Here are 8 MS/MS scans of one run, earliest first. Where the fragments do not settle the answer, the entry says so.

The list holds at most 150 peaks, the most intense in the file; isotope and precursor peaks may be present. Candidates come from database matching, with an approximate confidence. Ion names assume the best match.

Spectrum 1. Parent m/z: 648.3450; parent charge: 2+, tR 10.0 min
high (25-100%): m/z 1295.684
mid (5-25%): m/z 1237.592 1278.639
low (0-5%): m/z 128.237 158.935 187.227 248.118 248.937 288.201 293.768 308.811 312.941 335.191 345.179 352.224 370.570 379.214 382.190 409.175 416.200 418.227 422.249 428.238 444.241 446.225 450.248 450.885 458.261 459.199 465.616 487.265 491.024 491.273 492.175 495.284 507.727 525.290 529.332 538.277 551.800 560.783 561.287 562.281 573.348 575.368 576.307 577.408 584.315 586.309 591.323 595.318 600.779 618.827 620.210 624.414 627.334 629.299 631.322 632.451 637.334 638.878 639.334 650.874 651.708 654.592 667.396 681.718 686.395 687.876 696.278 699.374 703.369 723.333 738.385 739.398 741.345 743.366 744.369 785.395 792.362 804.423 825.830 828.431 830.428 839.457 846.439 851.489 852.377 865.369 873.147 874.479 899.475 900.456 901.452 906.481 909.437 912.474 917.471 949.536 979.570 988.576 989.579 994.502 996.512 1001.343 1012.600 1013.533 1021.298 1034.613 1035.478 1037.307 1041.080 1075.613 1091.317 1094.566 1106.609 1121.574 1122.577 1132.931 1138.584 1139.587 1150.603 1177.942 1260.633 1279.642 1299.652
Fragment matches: 573.348: y4+, 846.439: y7+, 917.471: y8+, 584.315: y10++, 379.214: b4+, 450.248: b5+, 723.333: b8+, 852.377: b9+, 1121.574: b11+, 828.431: y7-H2O+, 899.475: y8-H2O+, 900.456: y8-NH3+, 1013.533: y9-NH3+, 1150.603: y10-NH3+, 248.118: b3-H2O+, 422.249: a5+, 639.334: precursor-H2O++, 1295.684: precursor+, 1122.577: b11+ iso1
Likeliest peptide: GAHLASADELRR 90%
Theoretical neutral mass: 1294.6742 Da
Error: +1.0 ppm
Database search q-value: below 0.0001
Protein: Sushi domain-containing protein 5 (SUSD5, O60279)
Order taken from the database: G1-A2, H3-L4, S6-D8, L10-R11

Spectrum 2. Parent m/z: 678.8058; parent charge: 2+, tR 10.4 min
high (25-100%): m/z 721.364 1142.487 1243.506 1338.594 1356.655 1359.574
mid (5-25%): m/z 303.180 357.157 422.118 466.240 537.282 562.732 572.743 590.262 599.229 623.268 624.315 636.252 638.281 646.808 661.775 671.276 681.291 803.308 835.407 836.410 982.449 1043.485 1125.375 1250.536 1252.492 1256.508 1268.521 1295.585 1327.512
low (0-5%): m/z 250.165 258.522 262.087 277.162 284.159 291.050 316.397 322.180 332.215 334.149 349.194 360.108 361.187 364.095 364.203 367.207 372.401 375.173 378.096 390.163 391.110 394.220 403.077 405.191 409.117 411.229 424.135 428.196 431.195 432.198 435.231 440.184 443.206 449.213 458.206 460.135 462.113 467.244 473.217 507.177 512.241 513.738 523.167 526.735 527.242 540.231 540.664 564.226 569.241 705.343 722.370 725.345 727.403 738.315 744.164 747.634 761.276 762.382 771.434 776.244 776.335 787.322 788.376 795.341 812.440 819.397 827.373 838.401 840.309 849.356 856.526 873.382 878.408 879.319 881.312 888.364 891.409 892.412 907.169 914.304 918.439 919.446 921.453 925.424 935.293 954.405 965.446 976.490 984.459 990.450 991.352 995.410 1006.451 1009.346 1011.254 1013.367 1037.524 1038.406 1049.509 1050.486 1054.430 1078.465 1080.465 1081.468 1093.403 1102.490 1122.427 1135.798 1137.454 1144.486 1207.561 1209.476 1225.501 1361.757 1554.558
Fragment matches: 303.180: y2+, 466.240: y3+, 537.282: y4+, 624.315: y5+, 721.364: y6+, 361.187: y6++, 835.407: y7+, 982.449: y8+, 1142.487: y9+, 375.173: b3+, 636.252: b5+, 1054.430: b9+, 449.213: y3-NH3+, 562.732: y9-H2O++, 357.157: b3-H2O+, 803.308: b7-NH3+, 827.373: b8-CH4SO+, 646.808: precursor-CH4SO++, 422.118: int C[Carbamidomethyl]M[Oxidation]N, 523.167: int TC[Carbamidomethyl]M[Oxidation]N, 467.244: y3+ iso1, 722.370: y6+ iso1, 836.410: y7+ iso1
Likeliest peptide: ITC[Carbamidomethyl]M[Oxidation]NPSAYQR 99%
Theoretical neutral mass: 1355.5962 Da
Error: +0.6 ppm
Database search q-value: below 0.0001
Protein: Versican core protein (VCAN, P13611)
Order taken from the database: I1-T2, Q10-R11

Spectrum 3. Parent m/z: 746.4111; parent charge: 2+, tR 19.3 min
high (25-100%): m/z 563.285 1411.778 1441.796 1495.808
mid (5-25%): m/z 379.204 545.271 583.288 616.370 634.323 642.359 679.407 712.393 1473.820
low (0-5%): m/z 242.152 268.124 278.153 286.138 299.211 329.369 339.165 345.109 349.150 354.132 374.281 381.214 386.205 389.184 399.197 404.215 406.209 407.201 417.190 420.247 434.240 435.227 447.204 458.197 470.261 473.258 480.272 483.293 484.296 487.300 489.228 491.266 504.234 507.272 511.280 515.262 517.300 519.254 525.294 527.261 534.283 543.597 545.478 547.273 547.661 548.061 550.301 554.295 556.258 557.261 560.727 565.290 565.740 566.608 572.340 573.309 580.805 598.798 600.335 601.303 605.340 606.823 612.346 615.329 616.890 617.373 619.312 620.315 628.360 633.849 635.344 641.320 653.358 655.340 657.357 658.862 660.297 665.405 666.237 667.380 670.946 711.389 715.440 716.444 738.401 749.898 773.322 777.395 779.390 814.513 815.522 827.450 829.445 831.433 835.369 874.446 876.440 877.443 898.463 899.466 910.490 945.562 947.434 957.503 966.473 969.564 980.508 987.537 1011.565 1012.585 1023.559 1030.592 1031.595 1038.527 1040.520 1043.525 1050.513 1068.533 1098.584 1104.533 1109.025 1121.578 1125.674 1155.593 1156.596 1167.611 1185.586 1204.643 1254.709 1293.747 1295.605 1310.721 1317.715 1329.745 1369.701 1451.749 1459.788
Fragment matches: 517.300: y4+, 616.370: y5+, 715.440: y6+, 814.513: y7+, 1030.592: y9+, 572.340: y10++, 349.150: b3+, 876.440: b8+, 1317.715: b12+, 1012.585: y9-H2O+, 507.272: y9-NH3++, 1125.674: y10-H2O+, 1254.709: y11-NH3+, 1310.721: y12-H2O+, 660.297: b6-H2O+, 957.503: b9-H2O+, 617.373: y5+ iso1, 877.443: b8+ iso1, 1031.595: y9+ iso1
Likeliest peptide: YGQISEVVVVKDR 90%
Theoretical neutral mass: 1490.8093 Da
Error: -1.1 ppm
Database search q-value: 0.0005
Protein: Cold-inducible RNA-binding protein (CIRBP, Q14011)
Order taken from the database: Y1-Q3, S5-E6, V10-D12

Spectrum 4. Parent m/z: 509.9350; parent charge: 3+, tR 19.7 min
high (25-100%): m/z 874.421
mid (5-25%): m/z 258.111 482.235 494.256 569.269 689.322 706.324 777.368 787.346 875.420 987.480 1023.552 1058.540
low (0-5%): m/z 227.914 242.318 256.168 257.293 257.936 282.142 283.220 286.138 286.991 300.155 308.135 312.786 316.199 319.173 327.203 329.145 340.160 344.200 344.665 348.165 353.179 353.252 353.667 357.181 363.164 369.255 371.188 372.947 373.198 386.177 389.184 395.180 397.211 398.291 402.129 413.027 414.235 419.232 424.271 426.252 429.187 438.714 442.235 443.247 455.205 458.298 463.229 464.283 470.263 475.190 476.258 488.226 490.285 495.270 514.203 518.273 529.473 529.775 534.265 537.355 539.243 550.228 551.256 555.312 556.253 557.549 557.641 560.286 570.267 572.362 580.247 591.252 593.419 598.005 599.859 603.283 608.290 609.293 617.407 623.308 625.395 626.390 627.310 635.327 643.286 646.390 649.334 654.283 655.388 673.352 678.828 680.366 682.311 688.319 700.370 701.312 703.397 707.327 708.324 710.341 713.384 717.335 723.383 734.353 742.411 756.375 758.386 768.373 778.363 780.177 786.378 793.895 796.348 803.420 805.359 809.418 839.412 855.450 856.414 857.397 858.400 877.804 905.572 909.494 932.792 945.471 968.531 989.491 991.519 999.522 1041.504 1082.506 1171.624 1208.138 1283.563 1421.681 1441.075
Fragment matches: 1058.540: y9+, 529.775: y9++, 1171.624: y10+, 286.138: b3+, 357.181: b4+, 470.263: b5+, 442.235: b8++, 756.375: y7-H2O+, 1041.504: y9-NH3+
Likeliest peptide: DLGALRQEPGSQTR 75%; something else 25%

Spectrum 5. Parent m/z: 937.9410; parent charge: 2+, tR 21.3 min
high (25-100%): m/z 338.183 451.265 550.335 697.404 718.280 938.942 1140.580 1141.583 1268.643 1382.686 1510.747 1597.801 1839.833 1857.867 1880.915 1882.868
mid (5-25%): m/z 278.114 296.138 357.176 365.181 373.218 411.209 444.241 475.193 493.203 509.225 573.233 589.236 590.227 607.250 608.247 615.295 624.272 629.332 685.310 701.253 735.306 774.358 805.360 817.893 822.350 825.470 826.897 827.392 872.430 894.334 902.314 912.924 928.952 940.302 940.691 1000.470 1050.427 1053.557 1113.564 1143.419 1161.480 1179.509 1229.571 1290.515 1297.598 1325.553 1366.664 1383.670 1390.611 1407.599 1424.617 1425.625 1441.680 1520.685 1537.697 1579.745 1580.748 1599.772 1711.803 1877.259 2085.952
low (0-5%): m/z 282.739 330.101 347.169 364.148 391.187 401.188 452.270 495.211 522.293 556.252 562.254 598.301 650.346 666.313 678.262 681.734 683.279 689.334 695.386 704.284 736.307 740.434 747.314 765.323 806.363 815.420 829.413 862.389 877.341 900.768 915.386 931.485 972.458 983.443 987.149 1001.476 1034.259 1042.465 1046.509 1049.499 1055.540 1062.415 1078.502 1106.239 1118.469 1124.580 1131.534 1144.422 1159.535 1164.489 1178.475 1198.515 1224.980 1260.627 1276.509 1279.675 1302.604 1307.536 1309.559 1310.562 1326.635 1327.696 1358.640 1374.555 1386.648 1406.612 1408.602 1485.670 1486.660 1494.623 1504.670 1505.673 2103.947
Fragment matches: 338.183: y2+, 451.265: y3+, 550.335: y4+, 697.404: y5+, 825.470: y6+, 1053.557: y8+, 1140.580: y9+, 1268.643: y10+, 1382.686: y11+, 1510.747: y12+, 1597.801: y13+, 1711.803: y14+, 278.114: b2+, 493.203: b4+, 607.250: b5+, 735.306: b6+, 822.350: b7+, 1050.427: b9+, 1178.475: b10+, 1325.553: b11+, 1424.617: b12+, 1537.697: b13+, 1579.745: y13-H2O+, 475.193: b4-H2O+, 589.236: b5-H2O+, 590.227: b5-NH3+, 718.280: b6-NH3+, 1307.536: b11-H2O+, 1406.612: b12-H2O+, 1407.599: b12-NH3+, 1520.685: b13-NH3+, 928.952: precursor-H2O++, 452.270: y3+ iso1, 736.307: b6+ iso1, 1141.583: y9+ iso1, 1408.602: b12-NH3+ iso1, 1425.625: b12+ iso1, 1580.748: y13-H2O+ iso1
Likeliest peptide: YNSQNQSNNQFVLYR 99%
Theoretical neutral mass: 1873.8707 Da
Error: -1.7 ppm
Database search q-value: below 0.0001
Protein: Kininogen-1 (KNG1, P01042)
Order taken from the database: Y14-R15

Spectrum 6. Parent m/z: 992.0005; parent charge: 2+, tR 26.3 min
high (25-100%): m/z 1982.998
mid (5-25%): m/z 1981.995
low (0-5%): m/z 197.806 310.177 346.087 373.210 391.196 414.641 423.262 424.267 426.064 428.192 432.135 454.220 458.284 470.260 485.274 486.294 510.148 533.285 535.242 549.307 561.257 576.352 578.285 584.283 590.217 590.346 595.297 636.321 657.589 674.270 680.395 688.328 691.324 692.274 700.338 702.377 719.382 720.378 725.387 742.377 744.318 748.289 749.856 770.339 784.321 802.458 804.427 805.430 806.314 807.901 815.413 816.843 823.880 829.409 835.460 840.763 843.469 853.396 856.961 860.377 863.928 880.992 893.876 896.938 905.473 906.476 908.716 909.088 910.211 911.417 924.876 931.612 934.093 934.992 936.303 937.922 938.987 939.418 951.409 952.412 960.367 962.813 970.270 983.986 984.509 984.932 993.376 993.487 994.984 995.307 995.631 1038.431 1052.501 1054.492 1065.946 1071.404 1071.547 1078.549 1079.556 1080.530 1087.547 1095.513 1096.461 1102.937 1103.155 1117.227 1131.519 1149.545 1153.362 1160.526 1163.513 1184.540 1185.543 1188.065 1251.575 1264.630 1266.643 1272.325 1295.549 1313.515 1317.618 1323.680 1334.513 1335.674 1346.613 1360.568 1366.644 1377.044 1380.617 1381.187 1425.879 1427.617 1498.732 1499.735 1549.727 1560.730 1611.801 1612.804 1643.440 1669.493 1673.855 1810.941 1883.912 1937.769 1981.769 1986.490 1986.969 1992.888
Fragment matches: 310.177: y2+, 423.262: y3+, 835.460: y7+, 1078.549: y9+, 1264.630: y10+, 1335.674: y11+, 1498.732: y12+, 749.856: y12++, 1611.801: y13+, 485.274: b4+, 719.382: b6+, 1560.730: b13+, 1673.855: b14+, 1131.519: b9-NH3+, 1982.998: precursor+, 424.267: y3+ iso1, 1612.804: y13+ iso1
Likeliest peptide: DKQLYAWNEGNQIIYK 60%; something else 40%

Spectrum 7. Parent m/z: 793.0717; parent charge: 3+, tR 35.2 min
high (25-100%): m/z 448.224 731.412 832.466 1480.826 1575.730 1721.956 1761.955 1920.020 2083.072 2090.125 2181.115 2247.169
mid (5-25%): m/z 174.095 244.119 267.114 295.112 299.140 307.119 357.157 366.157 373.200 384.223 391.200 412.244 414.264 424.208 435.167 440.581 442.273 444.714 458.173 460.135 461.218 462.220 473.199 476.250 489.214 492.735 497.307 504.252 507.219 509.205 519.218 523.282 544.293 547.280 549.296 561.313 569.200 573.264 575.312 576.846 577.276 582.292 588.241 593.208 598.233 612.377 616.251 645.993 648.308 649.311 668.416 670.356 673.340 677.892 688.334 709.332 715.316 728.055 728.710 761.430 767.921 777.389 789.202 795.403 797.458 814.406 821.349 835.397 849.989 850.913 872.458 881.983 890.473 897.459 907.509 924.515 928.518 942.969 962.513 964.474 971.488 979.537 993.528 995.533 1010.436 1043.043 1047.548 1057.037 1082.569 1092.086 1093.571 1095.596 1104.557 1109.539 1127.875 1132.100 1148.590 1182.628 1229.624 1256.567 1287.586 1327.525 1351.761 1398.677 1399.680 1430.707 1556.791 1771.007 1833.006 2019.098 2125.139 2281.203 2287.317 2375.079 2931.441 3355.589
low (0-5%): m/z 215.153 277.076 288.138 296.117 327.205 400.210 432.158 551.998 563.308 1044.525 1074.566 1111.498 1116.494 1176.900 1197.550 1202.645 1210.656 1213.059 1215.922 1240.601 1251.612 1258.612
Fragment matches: 391.200: y3+, 448.224: y4+, 561.313: y5+, 731.412: y7+, 832.466: y8+, 979.537: y9+, 1761.955: y16+, 1833.006: y17+, 1920.020: y18+, 2083.072: y19+, 295.112: b2+, 458.173: b3+, 616.251: b5+, 715.316: b6+, 1398.677: b12+, 327.205: y3-CH4SO+, 384.223: y4-CH4SO+, 497.307: y5-CH4SO+, 544.293: y5-NH3+, 962.513: y9-NH3+, 872.458: y16-H2O++, 2019.098: y19-CH4SO+, 598.233: b5-H2O+, 577.276: b10-NH3++, 267.114: a2+, 296.117: b2+ iso1, 1399.680: b12+ iso1
Likeliest peptide: MYYSAVEPTKDIFTGLIGPM[Oxidation]K 90%
Theoretical neutral mass: 2376.1745 Da
Error: +7.9 ppm
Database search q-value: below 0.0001
Protein: Ceruloplasmin (CP, P00450)
Order taken from the database: M1-Y2, E7-I12, G15-L16, P19-K21

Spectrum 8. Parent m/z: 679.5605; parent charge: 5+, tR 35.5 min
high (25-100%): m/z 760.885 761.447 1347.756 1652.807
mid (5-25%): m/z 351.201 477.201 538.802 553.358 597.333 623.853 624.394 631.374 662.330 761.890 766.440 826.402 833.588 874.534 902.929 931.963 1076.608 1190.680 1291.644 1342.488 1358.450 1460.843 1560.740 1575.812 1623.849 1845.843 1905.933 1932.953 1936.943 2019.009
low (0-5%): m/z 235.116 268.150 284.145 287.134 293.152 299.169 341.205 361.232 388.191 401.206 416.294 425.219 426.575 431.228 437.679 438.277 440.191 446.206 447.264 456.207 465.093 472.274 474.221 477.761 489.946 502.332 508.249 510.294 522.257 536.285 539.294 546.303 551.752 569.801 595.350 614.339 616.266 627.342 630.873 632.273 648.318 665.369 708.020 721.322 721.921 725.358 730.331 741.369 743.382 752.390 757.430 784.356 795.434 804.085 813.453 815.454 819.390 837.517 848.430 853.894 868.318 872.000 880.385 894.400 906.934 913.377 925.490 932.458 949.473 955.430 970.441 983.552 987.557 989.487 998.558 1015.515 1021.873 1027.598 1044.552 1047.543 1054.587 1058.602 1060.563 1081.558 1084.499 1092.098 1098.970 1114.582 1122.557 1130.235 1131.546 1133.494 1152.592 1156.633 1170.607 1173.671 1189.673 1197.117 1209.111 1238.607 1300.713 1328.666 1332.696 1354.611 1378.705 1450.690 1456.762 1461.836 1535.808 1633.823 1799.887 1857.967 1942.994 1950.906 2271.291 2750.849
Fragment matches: 416.294: y3+, 553.358: y4+, 624.394: y5+, 761.447: y6+, 874.534: y7+, 1076.608: y9+, 538.802: y9++, 1189.673: y10+, 595.350: y10++, 630.873: y11++, 1347.756: y12+, 1460.843: y13+, 766.440: y14++, 872.000: y16++, 1170.607: y21++, 813.453: b8+, 983.552: b10+, 1054.587: b11+, 760.885: b15++, 826.402: b16++, 931.963: b18++, 1058.602: y9-H2O+, 665.369: y12-H2O++, 721.921: y13-H2O++, 757.430: y14-H2O++, 1197.117: y22-H2O++, 341.205: b7-H2O++, 795.434: b8-H2O+, 752.390: b15-NH3++, 1633.823: b16-H2O+, 1015.515: b20-NH3++, 287.134: int TNA, 299.169: int NAL, 401.206: int DALT, 932.458: b18++ iso1, 1461.836: y13+ iso1
Likeliest peptide: KVADALTNAVAHVDDMPNALSALSDLHAHKLR 90%
Theoretical neutral mass: 3392.7623 Da
Error: +1.1 ppm
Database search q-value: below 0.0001
Protein: Hemoglobin subunit alpha (HBA1, P69905)
Order taken from the database: K1-N8, A9-V10, H12-D15, P17-N18, S24-D25, K30-R32

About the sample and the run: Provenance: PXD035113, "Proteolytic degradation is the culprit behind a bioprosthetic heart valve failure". organism=Homo sapiens. Digestion enzyme: trypsin. Run on maXis.